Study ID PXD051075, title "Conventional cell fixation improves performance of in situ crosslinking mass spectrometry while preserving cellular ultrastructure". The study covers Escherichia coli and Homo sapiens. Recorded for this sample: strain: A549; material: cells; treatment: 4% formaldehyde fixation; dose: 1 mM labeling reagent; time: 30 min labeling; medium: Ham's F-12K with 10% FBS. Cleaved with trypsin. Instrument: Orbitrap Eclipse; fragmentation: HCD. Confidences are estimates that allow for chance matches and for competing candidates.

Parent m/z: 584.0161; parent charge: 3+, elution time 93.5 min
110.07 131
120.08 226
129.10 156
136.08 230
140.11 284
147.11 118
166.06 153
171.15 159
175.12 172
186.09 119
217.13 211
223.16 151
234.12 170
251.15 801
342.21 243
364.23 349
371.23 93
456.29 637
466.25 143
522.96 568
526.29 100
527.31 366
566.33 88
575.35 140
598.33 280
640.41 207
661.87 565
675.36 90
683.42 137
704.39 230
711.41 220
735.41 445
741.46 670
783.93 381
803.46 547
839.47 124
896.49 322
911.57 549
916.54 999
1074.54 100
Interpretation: VLRDNIQGITK[+56.0262]PAIR
Match confidence: probable, 90%
Modified residues: propionylation on K11
Chemical formula: C77H136N24O22
Mass error: +0.2 ppm
Share of listed intensity explained: 31%
Backbone bonds with an ion: 8 of 14
Protein match: Histone H4 (H4C1, P62805)
Taxon: Homo sapiens
Matched peaks: 175.12 y1; 456.29 y4; 640.41 y5; 741.46 y6; 371.23 y6^2; 911.57 y8; 598.33 b5; 711.41 b6; 839.47 b7; 896.49 b8; 342.21 y3-NH3; 683.42 a6